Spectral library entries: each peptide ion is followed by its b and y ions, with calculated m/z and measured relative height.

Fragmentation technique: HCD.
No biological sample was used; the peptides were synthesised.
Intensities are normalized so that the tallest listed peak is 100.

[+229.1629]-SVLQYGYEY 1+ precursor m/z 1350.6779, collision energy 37
peak(317.2022, 79) = b1
peak(416.2707, 100) = b2
peak(529.3547, 81) = b3
peak(657.4133, 65) = b4
peak(820.4766, 11) = b5
peak(877.4981, 14) = b6
peak(1040.5614, 2) = b7

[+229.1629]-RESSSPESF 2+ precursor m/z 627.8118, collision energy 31
peak(166.0863, 20) = y1
peak(253.1183, 32) = y2
peak(345.1926, 2) = b4^2+
peak(386.2713, 5) = b1
peak(388.7086, 11) = b5^2+
peak(437.2350, 7) = b6^2+
peak(479.2137, 20) = y4
peak(501.7563, 100) = b7^2+
peak(515.3139, 4) = b2
peak(545.2723, 60) = b8^2+
peak(566.2457, 4) = y5
peak(602.3459, 1) = b3
peak(689.3780, 5) = b4
peak(776.4100, 22) = b5
peak(873.4628, 1) = b6
peak(1002.5054, 32) = b7
peak(1089.5374, 7) = b8

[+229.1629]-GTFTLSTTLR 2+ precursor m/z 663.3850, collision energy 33
peak(175.1190, 100) = y1
peak(287.1917, 24) = b1
peak(288.2030, 11) = y2
peak(388.2393, 24) = b2
peak(389.2507, 7) = y3
peak(490.2984, 9) = y4
peak(535.3077, 20) = b3
peak(577.3304, 11) = y5
peak(636.3555, 51) = b4
peak(690.4145, 11) = y6
peak(749.4395, 42) = b5
peak(791.4622, 15) = y7
peak(836.4716, 36) = b6
peak(937.5192, 24) = b7
peak(938.5306, 31) = y8
peak(1038.5669, 36) = b8
peak(1039.5782, 27) = y9
peak(1151.6510, 24) = b9

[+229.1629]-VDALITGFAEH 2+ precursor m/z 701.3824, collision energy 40
peak(156.0768, 100) = y1
peak(285.1194, 9) = y2
peak(329.2386, 9) = b1
peak(356.1565, 7) = y3
peak(444.2656, 35) = b2
peak(503.2249, 2) = y4
peak(515.3027, 45) = b3
peak(628.3867, 78) = b4
peak(741.4708, 26) = b5
peak(842.5185, 8) = b6
peak(899.5400, 22) = b7
peak(1046.6084, 6) = b8
peak(1117.6455, 3) = b9
peak(1246.6881, 2) = b10

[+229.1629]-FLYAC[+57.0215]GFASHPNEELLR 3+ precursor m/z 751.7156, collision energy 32
peak(175.1190, 26) = y1
peak(288.2030, 6) = y2
peak(377.2386, 16) = b1
peak(401.2871, 9) = y3
peak(435.7376, 3) = y7^2+
peak(490.3227, 29) = b2
peak(504.2671, 4) = y8^2+
peak(530.3297, 7) = y4
peak(653.3860, 31) = b3
peak(659.3723, 5) = y5
peak(724.4232, 27) = b4
peak(765.3619, 6) = y13^2+
peak(773.4152, 11) = y6
peak(870.4680, 100) = y7
peak(884.4538, 15) = b5
peak(941.4752, 33) = b6
peak(1007.5269, 11) = y8
peak(1088.5437, 12) = b7
peak(1094.5588, 13) = y9
peak(1159.5808, 14) = b8
peak(1165.5961, 9) = y10
peak(1246.6128, 15) = b9
peak(1369.6859, 3) = y12

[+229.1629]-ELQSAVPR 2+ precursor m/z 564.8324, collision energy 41
peak(175.1190, 35) = y1
peak(272.1717, 57) = y2
peak(329.1876, 4) = y6^2+
peak(359.2128, 51) = b1
peak(371.2401, 8) = y3
peak(442.2773, 10) = y4
peak(472.2969, 30) = b2
peak(529.3093, 18) = y5
peak(600.3555, 41) = b3
peak(657.3679, 22) = y6
peak(687.3875, 74) = b4
peak(758.4246, 100) = b5
peak(770.4519, 47) = y7
peak(857.4930, 33) = b6

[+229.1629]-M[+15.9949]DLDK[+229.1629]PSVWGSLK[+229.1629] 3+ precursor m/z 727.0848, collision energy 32
peak(376.2757, 16) = y1
peak(377.2056, 2) = b1
peak(489.3598, 6) = y2
peak(492.2325, 8) = b2
peak(539.3044, 19) = b5^2+
peak(551.8265, 2) = y8^2+
peak(576.3918, 9) = y3
peak(587.8307, 2) = b6^2+
peak(631.3467, 7) = b7^2+
peak(633.4133, 27) = y4
peak(680.8810, 15) = b8^2+
peak(720.3436, 23) = b4
peak(730.4555, 100) = y9^2+
peak(773.9207, 8) = b9^2+
peak(787.9689, 4) = y10^2+
peak(802.4313, 3) = b10^2+
peak(819.4926, 33) = y5
peak(844.5110, 24) = y11^2+
peak(845.9474, 4) = b11^2+
peak(902.0245, 13) = y12^2+
peak(918.5610, 5) = y6
peak(1005.5930, 5) = y7
peak(1102.6458, 22) = y8

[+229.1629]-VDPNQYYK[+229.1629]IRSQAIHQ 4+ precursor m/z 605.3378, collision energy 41
peak(147.0764, 39) = y1
peak(284.1353, 20) = y2
peak(329.2386, 13) = b1
peak(444.2656, 100) = b2
peak(468.2565, 2) = y4
peak(541.3184, 6) = b3
peak(579.3347, 3) = b10^3+
peak(608.3454, 1) = b11^3+
peak(651.0316, 26) = b12^3+
peak(655.3613, 10) = b4
peak(674.7106, 37) = b13^3+
peak(697.3708, 4) = y15^3+
peak(712.4053, 15) = b14^3+
peak(733.9058, 3) = b8^2+
peak(736.9304, 2) = y10^2+
peak(783.4199, 7) = b5
peak(790.4479, 14) = b9^2+
peak(818.4620, 2) = y11^2+
peak(946.4832, 3) = b6
peak(976.0437, 9) = b12^2+
peak(1011.5623, 7) = b13^2+

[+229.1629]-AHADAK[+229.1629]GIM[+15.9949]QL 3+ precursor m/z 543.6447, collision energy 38
peak(132.1019, 9) = y1
peak(219.6367, 27) = b2^2+
peak(255.1553, 9) = b3^2+
peak(260.1605, 11) = y2
peak(301.2073, 24) = b1
peak(312.6688, 76) = b4^2+
peak(348.1873, 16) = b5^2+
peak(407.1959, 13) = y3
peak(438.2662, 42) = b2
peak(509.3033, 7) = b3
peak(526.8163, 56) = b6^2+
peak(555.3270, 100) = b7^2+
peak(611.8691, 82) = b8^2+
peak(624.3303, 24) = b4
peak(685.3868, 22) = b9^2+
peak(695.3674, 4) = b5
peak(749.4160, 2) = b10^2+

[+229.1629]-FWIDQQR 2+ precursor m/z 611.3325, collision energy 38
peak(175.1190, 45) = y1
peak(303.1775, 6) = y2
peak(377.2386, 45) = b1
peak(431.2361, 100) = y3
peak(546.2631, 9) = y4
peak(563.3179, 42) = b2
peak(659.3471, 9) = y5
peak(676.4020, 18) = b3
peak(791.4290, 50) = b4
peak(845.4265, 19) = y6
peak(919.4875, 8) = b5